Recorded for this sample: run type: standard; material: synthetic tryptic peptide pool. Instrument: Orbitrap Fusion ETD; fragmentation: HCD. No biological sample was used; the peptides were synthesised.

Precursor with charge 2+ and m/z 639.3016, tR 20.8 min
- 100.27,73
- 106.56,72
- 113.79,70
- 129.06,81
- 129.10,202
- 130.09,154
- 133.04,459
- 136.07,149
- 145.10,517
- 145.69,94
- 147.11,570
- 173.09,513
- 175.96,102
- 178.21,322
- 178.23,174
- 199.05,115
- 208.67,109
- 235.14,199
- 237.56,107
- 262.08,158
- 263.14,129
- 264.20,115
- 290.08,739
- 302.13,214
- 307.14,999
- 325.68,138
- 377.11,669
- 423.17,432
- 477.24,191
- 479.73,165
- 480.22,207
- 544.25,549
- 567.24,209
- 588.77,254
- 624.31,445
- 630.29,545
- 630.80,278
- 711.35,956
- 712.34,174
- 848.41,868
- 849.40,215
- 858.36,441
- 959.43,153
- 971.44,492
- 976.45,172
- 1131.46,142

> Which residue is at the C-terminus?
Lysine, K.

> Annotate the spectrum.
y1	147.11
y2	307.14
y4	477.24
y5	624.31
y6	711.35
y7	848.41
y8	976.45
y10 2+	588.77
b2	173.09
b3	302.13
b5	567.24
b8	858.36
b9	971.44
b10	1131.46
y1-H2O	129.10
y1-NH3	130.09
y8-NH3	959.43
y8-H2O 2+	479.73
y8-NH3 2+	480.22
y9-H2O 2+	544.25
a2	145.10
precursor-H2O 2+	630.29
precursor-NH3 2+	630.80
immonium C(cam)	133.04

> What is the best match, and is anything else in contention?
  TAEQHSFGIC[+57.0215]K (high, 99%)